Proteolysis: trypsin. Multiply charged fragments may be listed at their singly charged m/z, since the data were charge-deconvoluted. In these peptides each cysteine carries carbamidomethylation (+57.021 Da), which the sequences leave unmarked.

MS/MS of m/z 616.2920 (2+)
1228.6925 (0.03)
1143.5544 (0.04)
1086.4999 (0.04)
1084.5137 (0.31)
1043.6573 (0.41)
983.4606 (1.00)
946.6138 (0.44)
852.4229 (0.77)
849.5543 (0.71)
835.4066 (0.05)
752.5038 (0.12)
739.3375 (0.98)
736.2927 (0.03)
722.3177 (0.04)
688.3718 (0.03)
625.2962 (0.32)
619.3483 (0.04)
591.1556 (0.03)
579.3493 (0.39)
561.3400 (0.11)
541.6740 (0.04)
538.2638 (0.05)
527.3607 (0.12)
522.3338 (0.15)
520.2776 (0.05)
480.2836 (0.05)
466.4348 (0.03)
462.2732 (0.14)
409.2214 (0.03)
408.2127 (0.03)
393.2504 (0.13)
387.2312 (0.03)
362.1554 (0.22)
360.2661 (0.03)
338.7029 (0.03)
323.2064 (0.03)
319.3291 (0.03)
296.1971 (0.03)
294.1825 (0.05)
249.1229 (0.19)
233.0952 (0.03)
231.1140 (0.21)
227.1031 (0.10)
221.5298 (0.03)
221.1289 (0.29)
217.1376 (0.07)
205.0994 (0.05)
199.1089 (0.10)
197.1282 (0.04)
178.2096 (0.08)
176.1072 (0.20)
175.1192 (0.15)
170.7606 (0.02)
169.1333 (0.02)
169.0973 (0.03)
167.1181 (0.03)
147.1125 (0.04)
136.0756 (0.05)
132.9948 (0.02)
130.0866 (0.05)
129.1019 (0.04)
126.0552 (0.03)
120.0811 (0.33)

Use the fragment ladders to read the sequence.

For the precursor at m/z 616.2920 in charge state 2+, the neutral mass is 1230.569 Da.

y ions in order from the C-terminus, measured from water plus a proton (19.018):
y1 175.1192: +156.1014 = R
y3 409.2214: +234.1022 = possibly A + Y, or F + S, or H + P
y4 538.2638: +129.0424 = E
y5 625.2962: +87.0324 = S
y6 739.3375: +114.0413 = N
y7 852.4229: +113.0854 = L/I
y8 983.4606: +131.0377 = M
y9 1084.5137: +101.0531 = T
Between the last y ion and the whole peptide (MH+): 147.06 = F

These steps get as far as FTMLNSE[234.1022 Da]R, leaving the gaps open. Any L could be I.

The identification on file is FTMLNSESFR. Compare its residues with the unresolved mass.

SF weighs 234.100, for the gap of 234.1022.
The whole peptide comes to 1230.570 Da, against 1230.569 measured.

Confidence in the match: near certain
Fragment assignments: y8 983.4606, y6 739.3375, y7 852.4229, F immonium 120.0811, y5 625.2962, y9 1084.5137, a2 221.1289, b3-H2O 362.1554, b2-H2O 231.1140, b2 249.1229, y1 175.1192, TM-CO internal 205.0994, y4 538.2638, y6-NH3 722.3177, y3 409.2214, TM internal 233.0952